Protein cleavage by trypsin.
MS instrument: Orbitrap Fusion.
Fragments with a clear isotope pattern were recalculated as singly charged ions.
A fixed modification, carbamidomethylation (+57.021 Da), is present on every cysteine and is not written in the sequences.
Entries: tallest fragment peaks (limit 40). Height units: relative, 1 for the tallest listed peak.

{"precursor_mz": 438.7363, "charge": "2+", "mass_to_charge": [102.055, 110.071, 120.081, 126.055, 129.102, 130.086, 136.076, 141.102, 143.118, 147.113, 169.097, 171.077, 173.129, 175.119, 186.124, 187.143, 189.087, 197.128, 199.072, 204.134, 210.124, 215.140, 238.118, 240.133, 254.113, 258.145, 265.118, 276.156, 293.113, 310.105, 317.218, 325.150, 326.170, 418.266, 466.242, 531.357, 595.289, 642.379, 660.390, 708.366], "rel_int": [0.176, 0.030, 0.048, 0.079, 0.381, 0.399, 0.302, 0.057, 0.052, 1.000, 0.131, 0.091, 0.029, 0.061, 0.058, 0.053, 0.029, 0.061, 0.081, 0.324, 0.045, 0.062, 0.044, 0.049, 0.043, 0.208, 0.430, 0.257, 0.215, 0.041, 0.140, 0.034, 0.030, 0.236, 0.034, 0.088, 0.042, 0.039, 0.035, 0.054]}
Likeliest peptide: ESEITLGK
Reliability: 99%
Runners-up: none close
Molecular formula: C37H65N9O15 | Matched intensity: 55% | Cleavages seen: 5 of 7 | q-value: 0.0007 | Neutral mass: 875.458 Da | Residues whose order the peaks leave open: E1-S2, E3-I4
Interpreted peaks:
102.055 → a1
129.102 → y1-H2O
130.086 → y1-NH3
147.113 → y1
186.124 → y2-H2O
187.143 → internal IT-CO
189.087 → a2
197.128 → internal IT-H2O
199.072 → b2-H2O
204.134 → y2
215.140 → internal IT
317.218 → y3
418.266 → y4
642.379 → y6-H2O
660.390 → y6